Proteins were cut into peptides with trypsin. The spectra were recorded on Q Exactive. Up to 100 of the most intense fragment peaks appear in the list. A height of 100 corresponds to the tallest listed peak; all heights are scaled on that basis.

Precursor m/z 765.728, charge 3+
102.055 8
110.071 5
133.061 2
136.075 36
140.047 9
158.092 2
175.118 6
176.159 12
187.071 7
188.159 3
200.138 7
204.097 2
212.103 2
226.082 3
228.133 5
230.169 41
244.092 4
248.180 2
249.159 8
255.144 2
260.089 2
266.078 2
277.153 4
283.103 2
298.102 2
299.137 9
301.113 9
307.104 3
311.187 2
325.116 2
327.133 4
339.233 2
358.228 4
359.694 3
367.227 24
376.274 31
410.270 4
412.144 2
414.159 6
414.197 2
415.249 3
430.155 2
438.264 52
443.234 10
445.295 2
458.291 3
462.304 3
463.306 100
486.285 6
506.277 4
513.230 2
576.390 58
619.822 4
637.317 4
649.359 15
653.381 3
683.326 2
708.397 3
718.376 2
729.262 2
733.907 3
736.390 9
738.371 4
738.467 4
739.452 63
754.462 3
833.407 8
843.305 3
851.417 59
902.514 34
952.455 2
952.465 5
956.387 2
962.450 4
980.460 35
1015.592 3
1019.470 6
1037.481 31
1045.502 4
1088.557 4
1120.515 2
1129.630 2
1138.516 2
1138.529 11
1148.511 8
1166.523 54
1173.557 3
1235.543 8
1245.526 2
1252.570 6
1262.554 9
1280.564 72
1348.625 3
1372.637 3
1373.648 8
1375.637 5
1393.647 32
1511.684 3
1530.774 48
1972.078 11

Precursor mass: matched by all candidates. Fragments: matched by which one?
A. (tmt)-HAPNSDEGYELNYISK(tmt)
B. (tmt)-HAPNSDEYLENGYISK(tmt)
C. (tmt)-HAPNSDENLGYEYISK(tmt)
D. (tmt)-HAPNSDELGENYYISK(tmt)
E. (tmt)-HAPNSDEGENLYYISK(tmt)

E. Looking at matched b and y ions, we get 11 for A, 10 for B, 10 for C, 12 for D and 17 for E.

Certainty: secure, 99%
Assignments: 376.27 [y1]; 463.31 [y2]; 576.39 [y3]; 739.45 [y4]; 902.51 [y5]; 1015.59 [y6]; 1129.63 [y7]; 367.23 [b1]; 438.26 [b2]; 649.36 [b4]; 736.39 [b5]; 851.42 [b6]; 980.46 [b7]; 1037.48 [b8]; 1166.52 [b9]; 1280.56 [b10]; 1393.65 [b11]; 445.30 [y2-18]; 718.38 [b5-18]; 359.69 [b5-18^2+]; 833.41 [b6-18]; 962.45 [b7-18]; 1019.47 [b8-18]; 1148.51 [b9-18]; 1262.55 [b10-18]; 1375.64 [b11-18]; 339.23 [a1]; 410.27 [a2]; 708.40 [a5]; 952.47 [a7]; 1138.53 [a9]; 1252.57 [a10]; 187.07 [internal EG]; 200.14 [internal NL-28]; 212.10 [internal PN]; 226.08 [internal EN-18]; 228.13 [internal NL]; 244.09 [internal EN]; 249.16 [internal LY-28]; 277.15 [internal LY]; 283.10 [internal GEN-18]; 299.14 [internal YY-28]; 301.11 [internal GEN]; 327.13 [internal YY]; 414.16 [internal PNSD]; 414.20 [internal GENL]; 430.16 [internal EGEN]; 102.06 [immonium E]; 110.07 [immonium H]; 136.08 [immonium Y]; 230.17 [intact tag]